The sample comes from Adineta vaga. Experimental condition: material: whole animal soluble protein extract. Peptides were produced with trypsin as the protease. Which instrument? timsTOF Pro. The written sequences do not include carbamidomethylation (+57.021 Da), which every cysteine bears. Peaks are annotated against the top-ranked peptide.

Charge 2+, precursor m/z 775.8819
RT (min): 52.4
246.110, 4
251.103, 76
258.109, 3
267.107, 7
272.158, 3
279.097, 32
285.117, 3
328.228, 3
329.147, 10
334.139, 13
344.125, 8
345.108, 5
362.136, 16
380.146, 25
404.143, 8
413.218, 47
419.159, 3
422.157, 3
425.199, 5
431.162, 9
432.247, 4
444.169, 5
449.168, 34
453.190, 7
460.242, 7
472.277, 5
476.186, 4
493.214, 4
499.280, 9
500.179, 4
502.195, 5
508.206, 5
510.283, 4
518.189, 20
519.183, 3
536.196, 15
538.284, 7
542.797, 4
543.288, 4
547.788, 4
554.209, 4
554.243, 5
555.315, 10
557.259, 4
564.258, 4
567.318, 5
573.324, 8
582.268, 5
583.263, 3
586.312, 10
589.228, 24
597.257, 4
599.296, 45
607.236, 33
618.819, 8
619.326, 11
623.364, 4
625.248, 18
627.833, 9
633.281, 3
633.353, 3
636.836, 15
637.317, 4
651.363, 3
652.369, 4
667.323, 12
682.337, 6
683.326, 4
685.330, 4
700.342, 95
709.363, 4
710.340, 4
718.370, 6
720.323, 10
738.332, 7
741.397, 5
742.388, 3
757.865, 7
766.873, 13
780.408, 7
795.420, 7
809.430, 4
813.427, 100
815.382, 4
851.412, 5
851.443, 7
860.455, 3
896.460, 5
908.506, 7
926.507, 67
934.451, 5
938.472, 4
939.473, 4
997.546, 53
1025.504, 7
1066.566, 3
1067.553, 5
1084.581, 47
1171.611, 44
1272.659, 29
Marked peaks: none made
Sequence: no confident match
Neutral mass: 1549.749 Da